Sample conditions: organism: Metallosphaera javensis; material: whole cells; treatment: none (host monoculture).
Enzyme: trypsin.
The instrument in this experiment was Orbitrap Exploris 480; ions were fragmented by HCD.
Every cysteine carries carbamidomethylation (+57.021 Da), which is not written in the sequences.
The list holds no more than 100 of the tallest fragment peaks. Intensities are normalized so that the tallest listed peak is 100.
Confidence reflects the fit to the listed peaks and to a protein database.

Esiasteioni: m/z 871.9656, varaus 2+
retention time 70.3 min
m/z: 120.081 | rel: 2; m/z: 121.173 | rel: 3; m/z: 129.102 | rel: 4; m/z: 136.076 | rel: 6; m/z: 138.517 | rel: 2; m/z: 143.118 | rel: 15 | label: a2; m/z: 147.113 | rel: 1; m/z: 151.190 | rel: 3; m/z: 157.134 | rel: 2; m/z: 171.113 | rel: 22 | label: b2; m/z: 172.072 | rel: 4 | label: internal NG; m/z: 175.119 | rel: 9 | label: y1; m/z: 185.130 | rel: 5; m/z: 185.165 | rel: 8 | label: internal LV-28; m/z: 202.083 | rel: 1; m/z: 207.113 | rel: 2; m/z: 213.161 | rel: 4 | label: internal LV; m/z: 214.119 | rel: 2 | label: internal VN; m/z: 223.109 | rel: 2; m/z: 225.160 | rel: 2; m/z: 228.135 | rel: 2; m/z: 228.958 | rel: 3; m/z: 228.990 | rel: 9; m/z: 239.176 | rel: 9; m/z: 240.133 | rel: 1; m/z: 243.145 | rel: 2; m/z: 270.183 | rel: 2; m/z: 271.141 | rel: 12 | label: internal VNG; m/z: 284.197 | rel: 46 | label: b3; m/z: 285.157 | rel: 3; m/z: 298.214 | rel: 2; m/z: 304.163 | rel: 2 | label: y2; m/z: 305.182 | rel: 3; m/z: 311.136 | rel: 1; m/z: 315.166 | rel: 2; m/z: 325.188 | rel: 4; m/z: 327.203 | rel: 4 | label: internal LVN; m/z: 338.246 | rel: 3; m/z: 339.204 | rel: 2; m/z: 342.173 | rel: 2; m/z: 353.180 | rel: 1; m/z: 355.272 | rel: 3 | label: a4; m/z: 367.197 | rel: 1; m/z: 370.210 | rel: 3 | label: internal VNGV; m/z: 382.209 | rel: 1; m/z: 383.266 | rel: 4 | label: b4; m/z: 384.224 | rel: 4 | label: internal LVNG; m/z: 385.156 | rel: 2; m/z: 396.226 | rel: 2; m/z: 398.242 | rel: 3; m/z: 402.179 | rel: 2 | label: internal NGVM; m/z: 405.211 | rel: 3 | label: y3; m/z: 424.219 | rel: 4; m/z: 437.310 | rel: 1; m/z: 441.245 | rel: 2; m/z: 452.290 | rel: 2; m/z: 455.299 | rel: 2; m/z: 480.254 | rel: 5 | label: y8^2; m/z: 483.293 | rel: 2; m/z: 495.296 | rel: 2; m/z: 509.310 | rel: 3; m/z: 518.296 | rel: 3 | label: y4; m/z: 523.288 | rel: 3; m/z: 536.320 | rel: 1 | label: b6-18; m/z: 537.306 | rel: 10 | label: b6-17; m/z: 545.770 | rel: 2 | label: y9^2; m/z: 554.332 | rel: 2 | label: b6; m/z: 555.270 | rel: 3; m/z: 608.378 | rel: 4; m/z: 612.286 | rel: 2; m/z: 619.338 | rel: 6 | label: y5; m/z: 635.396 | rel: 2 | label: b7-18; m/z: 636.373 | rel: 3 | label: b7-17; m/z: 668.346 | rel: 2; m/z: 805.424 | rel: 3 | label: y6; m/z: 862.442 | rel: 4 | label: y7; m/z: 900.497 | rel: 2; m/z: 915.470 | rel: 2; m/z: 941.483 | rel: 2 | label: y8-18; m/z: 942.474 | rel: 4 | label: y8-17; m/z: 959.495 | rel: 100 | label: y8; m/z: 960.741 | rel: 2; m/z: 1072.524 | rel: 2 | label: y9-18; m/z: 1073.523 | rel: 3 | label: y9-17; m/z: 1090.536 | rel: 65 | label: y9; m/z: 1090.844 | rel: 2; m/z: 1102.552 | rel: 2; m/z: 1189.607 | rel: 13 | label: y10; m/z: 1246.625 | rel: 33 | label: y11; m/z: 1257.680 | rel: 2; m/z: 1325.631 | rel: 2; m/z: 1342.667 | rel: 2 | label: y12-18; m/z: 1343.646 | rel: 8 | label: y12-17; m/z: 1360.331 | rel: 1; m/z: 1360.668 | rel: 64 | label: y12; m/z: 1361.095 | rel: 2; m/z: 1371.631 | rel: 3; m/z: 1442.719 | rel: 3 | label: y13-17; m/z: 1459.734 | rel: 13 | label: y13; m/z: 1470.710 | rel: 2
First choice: GILVNGVMPGWTLTER
Reliability: near certain, 99%
Matched intensity: 77% | Backbone bonds with an ion: 14 of 15 | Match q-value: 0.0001